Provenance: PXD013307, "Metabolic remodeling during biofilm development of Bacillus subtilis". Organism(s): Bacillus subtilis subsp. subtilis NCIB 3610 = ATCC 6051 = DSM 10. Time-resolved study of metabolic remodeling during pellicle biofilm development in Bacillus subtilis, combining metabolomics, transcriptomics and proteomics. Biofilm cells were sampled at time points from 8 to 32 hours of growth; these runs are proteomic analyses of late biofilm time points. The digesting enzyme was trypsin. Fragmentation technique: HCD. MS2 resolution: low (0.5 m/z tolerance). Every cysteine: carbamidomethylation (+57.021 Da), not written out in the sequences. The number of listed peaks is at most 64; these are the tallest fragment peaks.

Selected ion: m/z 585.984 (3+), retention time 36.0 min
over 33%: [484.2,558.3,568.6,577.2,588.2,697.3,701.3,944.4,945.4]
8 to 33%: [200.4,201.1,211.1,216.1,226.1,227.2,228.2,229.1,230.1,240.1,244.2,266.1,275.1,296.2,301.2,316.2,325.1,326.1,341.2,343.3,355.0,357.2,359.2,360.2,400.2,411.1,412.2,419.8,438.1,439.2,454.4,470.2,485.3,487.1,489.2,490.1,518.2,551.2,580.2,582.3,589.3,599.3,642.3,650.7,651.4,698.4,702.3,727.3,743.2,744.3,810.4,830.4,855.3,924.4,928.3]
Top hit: QVDIFTQNIDGLHKK
How sure: 99%
Modified residues: none
Molecular formula: C78H126N22O24
Backbone bonds with an ion: 8 of 14
Peak annotations: y2 = 275.1, b3-H2O = 325.1, y3 = 412.2, b4-H2O = 438.1, y10++ = 577.2, parent-H2O+++ = 580.2, y5 = 582.3, b10++ = 588.2, y11++ = 650.7, y6 = 697.3, y6 isotope = 698.4, y7 = 810.4, y8 = 924.4, b8-H2O = 928.3